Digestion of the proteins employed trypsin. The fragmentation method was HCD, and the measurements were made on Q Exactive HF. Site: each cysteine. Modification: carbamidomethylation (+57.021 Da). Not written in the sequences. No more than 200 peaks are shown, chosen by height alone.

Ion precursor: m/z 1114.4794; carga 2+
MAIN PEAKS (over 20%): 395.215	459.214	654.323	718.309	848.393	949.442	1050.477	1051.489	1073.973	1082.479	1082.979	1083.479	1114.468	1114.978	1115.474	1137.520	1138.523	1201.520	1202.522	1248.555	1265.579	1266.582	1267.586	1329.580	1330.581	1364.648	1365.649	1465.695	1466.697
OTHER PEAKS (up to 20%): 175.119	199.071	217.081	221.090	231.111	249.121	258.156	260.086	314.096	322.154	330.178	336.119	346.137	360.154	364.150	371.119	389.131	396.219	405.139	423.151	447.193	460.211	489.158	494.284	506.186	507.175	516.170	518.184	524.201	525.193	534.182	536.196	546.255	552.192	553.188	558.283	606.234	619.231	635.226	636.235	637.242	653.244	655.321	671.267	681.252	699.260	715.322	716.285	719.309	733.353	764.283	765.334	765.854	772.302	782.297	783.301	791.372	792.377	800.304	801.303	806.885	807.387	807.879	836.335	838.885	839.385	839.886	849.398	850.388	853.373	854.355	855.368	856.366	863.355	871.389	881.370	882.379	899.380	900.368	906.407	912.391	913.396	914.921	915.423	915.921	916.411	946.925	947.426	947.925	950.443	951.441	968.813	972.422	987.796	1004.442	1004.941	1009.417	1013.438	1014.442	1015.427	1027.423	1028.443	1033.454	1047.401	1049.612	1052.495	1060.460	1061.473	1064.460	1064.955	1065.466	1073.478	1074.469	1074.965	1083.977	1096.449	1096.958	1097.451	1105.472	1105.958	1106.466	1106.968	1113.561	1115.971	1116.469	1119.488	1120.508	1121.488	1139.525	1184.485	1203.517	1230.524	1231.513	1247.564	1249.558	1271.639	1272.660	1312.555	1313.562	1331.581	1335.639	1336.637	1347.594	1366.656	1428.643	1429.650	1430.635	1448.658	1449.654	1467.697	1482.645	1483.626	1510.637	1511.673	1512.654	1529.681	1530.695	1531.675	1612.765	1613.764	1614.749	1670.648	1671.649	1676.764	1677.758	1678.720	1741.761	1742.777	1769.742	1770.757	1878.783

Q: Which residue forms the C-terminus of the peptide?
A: R = arginine.

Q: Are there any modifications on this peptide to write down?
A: Affirmative: oxidation on M18.

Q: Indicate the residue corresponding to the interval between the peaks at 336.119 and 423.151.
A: They sit 87.032 apart, and that matches serine (S) (residue mass 87.032).

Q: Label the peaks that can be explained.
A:
1082.979 → precursor-CH4SO++ isotope
1265.579 → y11-CH4SO+
1082.479 → precursor-CH4SO++
1137.520 → y10-CH4SO+
1083.479 → precursor-CH4SO++ 2nd isotope
1266.582 → y11-CH4SO+ isotope
1329.580 → y11+
1364.648 → y12-CH4SO+
1138.523 → y10-CH4SO+ isotope
1465.695 → y13-CH4SO+
1201.520 → y10+
1466.697 → y13-CH4SO+ isotope
1330.581 → y11+ isotope
1365.649 → y12-CH4SO+ isotope
395.215 → y3-CH4SO+
949.442 → y8-CH4SO+
848.393 → y7-CH4SO+
459.214 → y3+
1267.586 → y11-CH4SO+ 2nd isotope
718.309 → y5+
1202.522 → y10+ isotope
782.297 → b7-H2O+
912.391 → y7+
881.370 → b8-H2O+
791.372 → y6-CH4SO+
336.119 → b3+
1013.438 → y8+
1428.643 → y12+
534.182 → b5-H2O+
1083.977 → precursor-CH4SO++ 3rd isotope
175.119 → y1+
1139.525 → y10-CH4SO+ 2nd isotope
1612.765 → y14-CH4SO+
552.192 → b5+
950.443 → y8-CH4SO+ isotope
1529.681 → y13+
258.156 → y2-CH4SO+
1106.466 → precursor-NH3++ isotope
1467.697 → y13-CH4SO+ 2nd isotope
494.284 → y4-CH4SO+
1331.581 → y11+ 2nd isotope
947.426 → y16++ isotope
1613.764 → y14-CH4SO+ isotope
1429.650 → y12+ isotope
855.368 → y6+
1530.695 → y13+ isotope
849.398 → y7-CH4SO+ isotope
915.423 → y16-CH4SO++ isotope
1105.958 → precursor-NH3++
364.150 → int. SEF
807.387 → y14-CH4SO++ isotope
806.885 → y14-CH4SO++
946.925 → y16++
914.921 → y16-CH4SO++
838.885 → y14++
839.385 → y14++ isotope
1366.656 → y12-CH4SO+ 2nd isotope
1312.555 → y11-NH3+
800.304 → b7+
699.260 → b6+
1203.517 → y10+ 2nd isotope
899.380 → b8+
1510.637 → b14+
322.154 → y2+
558.283 → y4+
1014.442 → y8+ isotope
783.301 → b7-H2O+ isotope
1097.451 → b10-NH3+
1105.472 → precursor-H2O++
913.396 → y7+ isotope
423.151 → b4+
681.252 → b6-H2O+
882.379 → b8-H2O+ isotope
671.267 → a6+
947.925 → y16++ 2nd isotope
719.309 → y5+ isotope
856.366 → y6+ isotope
1313.562 → y11-NH3+ isotope
1106.968 → precursor-NH3++ 2nd isotope
1676.764 → y14+
389.131 → int. GDSE
915.921 → y16-CH4SO++ 2nd isotope
1512.654 → y13-NH3+
405.139 → b4-H2O+
792.377 → y6-CH4SO+ isotope
221.090 → b2+
1677.758 → y14+ isotope
1482.645 → a14+
1511.673 → y13-H2O+
524.201 → a5+
951.441 → y8-CH4SO+ 2nd isotope
839.886 → y14++ 2nd isotope
396.219 → y3-CH4SO+ isotope
1769.742 → b16+
1770.757 → b16+ isotope
1027.423 → b9+
1096.449 → b10-H2O+
801.303 → b7+ isotope
346.137 → int. SEF-H2O
1184.485 → y10-NH3+
260.086 → int. GDS
1009.417 → b9-H2O+
1004.442 → y17++
1004.941 → y17++ isotope

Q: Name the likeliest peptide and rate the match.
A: YGDSEFTVQSTTGHCVHM[+15.9949]R [99%]

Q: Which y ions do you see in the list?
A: y1, y2, y3, y4, y5, y6, y7, y8, y10, y11, y12, y13, y14, y16 and y17.